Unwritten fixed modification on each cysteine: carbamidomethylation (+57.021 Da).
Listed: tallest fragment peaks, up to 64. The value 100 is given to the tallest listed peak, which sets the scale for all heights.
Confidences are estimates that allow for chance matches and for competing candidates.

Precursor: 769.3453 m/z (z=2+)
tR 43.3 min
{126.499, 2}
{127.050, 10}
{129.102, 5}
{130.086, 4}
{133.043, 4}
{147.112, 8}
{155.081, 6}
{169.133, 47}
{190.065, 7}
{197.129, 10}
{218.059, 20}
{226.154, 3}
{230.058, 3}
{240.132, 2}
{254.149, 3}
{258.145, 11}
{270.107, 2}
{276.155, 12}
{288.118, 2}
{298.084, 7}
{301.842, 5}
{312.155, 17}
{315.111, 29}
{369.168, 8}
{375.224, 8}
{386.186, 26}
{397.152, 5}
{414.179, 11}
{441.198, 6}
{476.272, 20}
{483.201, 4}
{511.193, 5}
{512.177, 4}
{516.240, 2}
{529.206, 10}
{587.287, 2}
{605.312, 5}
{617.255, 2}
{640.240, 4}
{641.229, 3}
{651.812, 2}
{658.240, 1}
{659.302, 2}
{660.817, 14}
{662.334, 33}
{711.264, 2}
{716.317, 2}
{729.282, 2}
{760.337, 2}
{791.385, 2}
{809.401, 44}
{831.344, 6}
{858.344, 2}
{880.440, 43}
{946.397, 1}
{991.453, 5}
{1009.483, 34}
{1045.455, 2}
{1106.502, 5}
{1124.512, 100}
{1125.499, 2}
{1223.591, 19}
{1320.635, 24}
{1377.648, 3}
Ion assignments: [(147.112, "y1"), (276.155, "y2"), (375.224, "y3"), (476.272, "y4"), (605.312, "y5"), (662.334, "y6"), (809.401, "y7"), (880.440, "y8"), (1009.483, "y9"), (1124.512, "y10"), (1320.635, "y12"), (660.817, "y12²⁺"), (1377.648, "y13"), (218.059, "b2"), (315.111, "b3"), (414.179, "b4"), (529.206, "b5"), (729.282, "b7"), (129.102, "y1-H2O"), (130.086, "y1-NH3"), (258.145, "y2-H2O"), (791.385, "y7-H2O"), (1106.502, "y10-H2O"), (651.812, "y12-H2O²⁺"), (511.193, "b5-H2O"), (640.240, "b6-H2O"), (858.344, "b8-H2O"), (133.043, "a1"), (190.065, "a2"), (386.186, "a4"), (760.337, "prec-H2O²⁺"), (155.081, "GP internal"), (169.133, "PV-CO internal"), (197.129, "PV internal"), (254.149, "GPV internal"), (270.107, "GET-H2O internal"), (288.118, "GET internal"), (312.155, "PVD internal"), (441.198, "PVDE internal"), (659.302, "PVDEAF internal")]
Candidate: CGPVDEAFGETVEK
Reliability: very strong, 99%
Chemical formula: C65H100N16O25S
Theoretical neutral mass: 1536.6766 Da
Explained intensity: 86%
Backbone bonds with an ion: 13 of 13
From protein: Peptidyl-tRNA hydrolase (SMACR_06780, A0A8S8ZJV7)
Taxon: Sordaria macrospora
Order taken from the database: none

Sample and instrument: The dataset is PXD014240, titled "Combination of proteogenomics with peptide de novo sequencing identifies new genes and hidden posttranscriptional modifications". Taxonomy: Sordaria macrospora. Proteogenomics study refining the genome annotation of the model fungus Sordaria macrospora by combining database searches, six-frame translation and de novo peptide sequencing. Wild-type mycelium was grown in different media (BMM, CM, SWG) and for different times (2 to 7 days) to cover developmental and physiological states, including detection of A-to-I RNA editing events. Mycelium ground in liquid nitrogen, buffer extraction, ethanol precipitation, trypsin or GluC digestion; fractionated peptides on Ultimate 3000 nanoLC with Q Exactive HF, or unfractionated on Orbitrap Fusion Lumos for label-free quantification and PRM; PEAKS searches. Sample details: strain: R19027 (wild type); genotype: wild type; genome: PRJNA391581; material: mycelium; time: 7 days; medium: BMM liquid medium; method: trypsin digestion, pH 8. Proteins were digested with trypsin.